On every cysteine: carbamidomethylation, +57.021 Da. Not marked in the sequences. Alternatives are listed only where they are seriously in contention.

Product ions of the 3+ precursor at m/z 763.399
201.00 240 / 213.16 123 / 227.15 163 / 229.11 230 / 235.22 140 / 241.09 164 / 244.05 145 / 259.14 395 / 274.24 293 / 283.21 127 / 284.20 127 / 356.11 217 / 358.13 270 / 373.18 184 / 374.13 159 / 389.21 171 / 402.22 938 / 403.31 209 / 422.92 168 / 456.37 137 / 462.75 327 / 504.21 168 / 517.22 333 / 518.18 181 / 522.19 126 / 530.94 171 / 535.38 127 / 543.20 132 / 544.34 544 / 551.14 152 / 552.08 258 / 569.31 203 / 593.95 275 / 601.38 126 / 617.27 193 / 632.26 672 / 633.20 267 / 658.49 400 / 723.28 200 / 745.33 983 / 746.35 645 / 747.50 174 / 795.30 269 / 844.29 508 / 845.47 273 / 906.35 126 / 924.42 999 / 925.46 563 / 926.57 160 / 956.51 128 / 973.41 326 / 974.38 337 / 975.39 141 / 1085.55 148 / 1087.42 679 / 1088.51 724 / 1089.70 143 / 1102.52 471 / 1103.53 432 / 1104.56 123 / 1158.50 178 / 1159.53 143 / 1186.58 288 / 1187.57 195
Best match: EGIRIPEEYVEEVIDDVRK, probability 0.99
Modified residues: none
Monoisotopic mass: 2287.1696 Da
Explained intensity: 58%
Backbone bonds with an ion: 11 of 18
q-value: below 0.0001
Protein: Uncharacterized protein (zpdR, S5DTQ0)
Residues: 65-83
Organism: Bacillus subtilis
Peak labels: 259.14 (y4²⁺), 373.18 (y6²⁺), 402.22 (y3), 403.31 (y3 iso1), 462.75 (b8²⁺), 517.22 (y4), 535.38 (b9-H2O²⁺), 544.34 (b9²⁺), 569.31 (b5), 593.95 (b10²⁺), 601.38 (y10²⁺), 632.26 (y5), 633.20 (y5 iso1), 658.49 (b11²⁺), 723.28 (b12²⁺), 745.33 (y6), 795.30 (b7), 844.29 (y7), 845.47 (y7 iso1), 906.35 (b8-H2O), 924.42 (b8), 925.46 (b8 iso1), 973.41 (y8), 1087.42 (b9), 1102.52 (y9), 1186.58 (b10), 1187.57 (b10 iso1)

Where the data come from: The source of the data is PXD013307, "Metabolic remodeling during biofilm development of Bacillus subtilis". The sample was prepared from Bacillus subtilis subsp. subtilis NCIB 3610 = ATCC 6051 = DSM 10. Conditions of this sample: strain: NCIB 3610; material: pellicle biofilm cells; time: 32 h. The protease used was trypsin. Fragment ions were generated by HCD. Fragments were measured at unit resolution, so match them within 0.5 m/z.